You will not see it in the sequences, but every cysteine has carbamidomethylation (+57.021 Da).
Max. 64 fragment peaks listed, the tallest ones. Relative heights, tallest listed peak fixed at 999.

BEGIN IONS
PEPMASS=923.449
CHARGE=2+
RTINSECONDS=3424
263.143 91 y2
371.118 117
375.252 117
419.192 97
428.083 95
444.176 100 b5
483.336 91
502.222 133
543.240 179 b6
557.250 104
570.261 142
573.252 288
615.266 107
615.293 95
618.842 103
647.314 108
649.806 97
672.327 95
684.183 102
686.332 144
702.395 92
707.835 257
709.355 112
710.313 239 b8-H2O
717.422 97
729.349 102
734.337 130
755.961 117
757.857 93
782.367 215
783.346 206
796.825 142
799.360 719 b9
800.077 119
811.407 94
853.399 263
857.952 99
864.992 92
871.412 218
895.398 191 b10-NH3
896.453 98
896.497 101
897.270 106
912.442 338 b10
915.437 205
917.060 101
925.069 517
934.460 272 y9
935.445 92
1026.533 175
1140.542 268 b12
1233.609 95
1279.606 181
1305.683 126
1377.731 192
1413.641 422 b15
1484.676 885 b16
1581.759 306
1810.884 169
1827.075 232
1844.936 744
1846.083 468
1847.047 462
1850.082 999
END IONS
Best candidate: AEAGDVANAILDGTDAVML (0.90)
Formula: C77H128N20O30S
Monoisotopic mass: 1844.8826 Da
Share of listed intensity explained: 27%
Backbone bonds with an ion: 8 of 18
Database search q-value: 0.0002
Protein: Pyruvate kinase I (pykF, P0AD62)
Organism: Escherichia coli
Precursor neutral mass: 1844.883 Da
Order not shown by the fragments: A1-D5, A7-A9, L11-D12, G13-D15, M18-L19

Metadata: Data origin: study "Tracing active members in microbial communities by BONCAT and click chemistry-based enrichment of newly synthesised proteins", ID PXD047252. Organisms in this study: Saccharomyces cerevisiae and Escherichia coli str. K-12 substr. W3110. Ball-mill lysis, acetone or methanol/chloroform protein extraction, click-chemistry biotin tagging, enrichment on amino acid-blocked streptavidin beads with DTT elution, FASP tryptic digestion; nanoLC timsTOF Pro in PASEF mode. Sample details: extract: newly synthesised protein eluate (amino acid-blocked streptavidin beads). The protein sample was treated with trypsin for digestion. The data come from Bruker Daltonics timsTOF series.